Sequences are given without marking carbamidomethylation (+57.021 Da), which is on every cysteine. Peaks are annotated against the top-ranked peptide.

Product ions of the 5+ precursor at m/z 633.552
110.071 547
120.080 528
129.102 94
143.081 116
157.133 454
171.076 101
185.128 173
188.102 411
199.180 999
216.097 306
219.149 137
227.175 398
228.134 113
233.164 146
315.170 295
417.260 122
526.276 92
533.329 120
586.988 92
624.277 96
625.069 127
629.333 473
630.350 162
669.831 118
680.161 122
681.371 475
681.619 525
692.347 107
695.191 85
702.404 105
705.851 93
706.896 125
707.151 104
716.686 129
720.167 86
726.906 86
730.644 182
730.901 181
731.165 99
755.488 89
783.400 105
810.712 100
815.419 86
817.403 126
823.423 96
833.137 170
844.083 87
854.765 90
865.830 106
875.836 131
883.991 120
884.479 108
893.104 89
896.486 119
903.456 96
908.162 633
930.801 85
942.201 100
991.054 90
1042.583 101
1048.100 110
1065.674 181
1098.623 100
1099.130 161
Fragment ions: 199.180 [a2] | 908.162 [y23+++] | 110.071 [Imm-H] | 120.080 [Imm-F] | 629.333 [y5] | 227.175 [b2] | 315.170 [y5++] | 417.260 [y3] | 533.329 [y9++] | 129.102 [y1-H2O]
Shortlist:
#1 IINTPEVVRVYIGSFWSHPLLIPDNRK - 0.60

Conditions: Material from Homo sapiens was analysed. The proteins had been digested by trypsin. Which fragmentation method? HCD.